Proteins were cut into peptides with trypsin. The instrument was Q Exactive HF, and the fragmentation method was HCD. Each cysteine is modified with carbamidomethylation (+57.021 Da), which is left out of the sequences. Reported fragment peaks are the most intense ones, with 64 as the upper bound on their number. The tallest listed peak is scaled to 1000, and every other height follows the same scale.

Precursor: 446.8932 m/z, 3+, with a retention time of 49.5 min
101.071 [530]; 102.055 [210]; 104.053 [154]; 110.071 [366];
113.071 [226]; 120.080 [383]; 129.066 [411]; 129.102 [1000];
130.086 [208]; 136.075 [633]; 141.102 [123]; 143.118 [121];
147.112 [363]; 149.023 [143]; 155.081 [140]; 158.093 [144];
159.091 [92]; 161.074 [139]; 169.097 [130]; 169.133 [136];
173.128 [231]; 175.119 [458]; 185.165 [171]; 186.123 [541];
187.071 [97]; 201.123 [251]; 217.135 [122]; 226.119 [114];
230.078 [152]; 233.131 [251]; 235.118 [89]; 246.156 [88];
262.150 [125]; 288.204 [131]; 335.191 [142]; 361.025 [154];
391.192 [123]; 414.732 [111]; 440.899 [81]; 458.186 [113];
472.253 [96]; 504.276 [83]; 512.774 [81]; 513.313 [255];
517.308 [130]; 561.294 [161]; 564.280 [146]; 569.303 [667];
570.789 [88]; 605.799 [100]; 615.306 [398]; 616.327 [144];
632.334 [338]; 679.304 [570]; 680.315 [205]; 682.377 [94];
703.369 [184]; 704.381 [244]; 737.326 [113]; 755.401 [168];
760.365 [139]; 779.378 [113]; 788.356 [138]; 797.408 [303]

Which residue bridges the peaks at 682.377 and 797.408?
A difference of 115.031 is observed; it matches aspartate (D), residue mass 115.027.

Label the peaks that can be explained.
- 147.112: y1
- 335.191: y3
- 472.253: y4
- 569.303: y5
- 682.377: y6
- 797.408: y7
- 512.774: y10^2
- 605.799: y12^2
- 129.066: b2
- 129.102: y1-18
- 130.086: y1-17
- 101.071: a2
- 230.078: int(DGG)
- 110.071: imm(H)

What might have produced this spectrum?
GAADGGLDIPHSTK
Reliability: 99%

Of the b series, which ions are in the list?
b2.

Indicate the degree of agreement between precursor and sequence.
Since the calculated m/z is 446.8931, the error works out to +0.2 ppm.